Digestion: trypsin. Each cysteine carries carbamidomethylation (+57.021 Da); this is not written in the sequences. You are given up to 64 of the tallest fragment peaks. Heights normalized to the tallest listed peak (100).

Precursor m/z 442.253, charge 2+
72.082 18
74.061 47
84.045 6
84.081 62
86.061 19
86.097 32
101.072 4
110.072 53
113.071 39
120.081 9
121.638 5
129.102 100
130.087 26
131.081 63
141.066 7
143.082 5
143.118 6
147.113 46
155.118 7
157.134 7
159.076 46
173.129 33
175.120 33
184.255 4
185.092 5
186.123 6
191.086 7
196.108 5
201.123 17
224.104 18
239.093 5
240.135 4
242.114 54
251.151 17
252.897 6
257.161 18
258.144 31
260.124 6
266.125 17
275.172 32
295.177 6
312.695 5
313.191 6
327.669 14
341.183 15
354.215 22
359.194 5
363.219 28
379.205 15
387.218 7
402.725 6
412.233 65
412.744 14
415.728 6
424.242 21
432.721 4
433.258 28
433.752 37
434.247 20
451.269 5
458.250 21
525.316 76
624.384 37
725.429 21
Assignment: GTTVIHQK
Posterior probability: 99%
Other candidates: none found
Mods: none
Molecular formula: C38H66N12O12
Calculated monoisotopic mass: 882.4923 Da
Intensity explained: 72%
Observed mass: 882.491 Da
Order not fixed by the main ion series: G1-T2
Assignments: [(129.102, "y1-H2O"), (525.316, "y4"), (412.233, "y3"), (131.081, "a2"), (84.081, "imm. K-NH3"), (242.114, "b3-H2O"), (110.072, "imm. H"), (74.061, "imm. T"), (159.076, "b2"), (147.113, "y1"), (624.384, "y5"), (173.129, "int. TV-CO"), (86.097, "imm. L/I"), (275.172, "y2"), (258.144, "y2-NH3"), (363.219, "y6²⁺"), (130.087, "y1-NH3"), (354.215, "y6-H2O²⁺"), (725.429, "y6"), (257.161, "y2-H2O"), (72.082, "imm. V"), (266.125, "int. HQ"), (201.123, "int. TV"), (251.151, "int. IH"), (341.183, "b4-H2O"), (141.066, "b2-H2O"), (84.045, "imm. Q-NH3"), (260.124, "b3"), (312.695, "y5²⁺"), (451.269, "int. TVIH"), (359.194, "b4"), (101.072, "imm. Q")]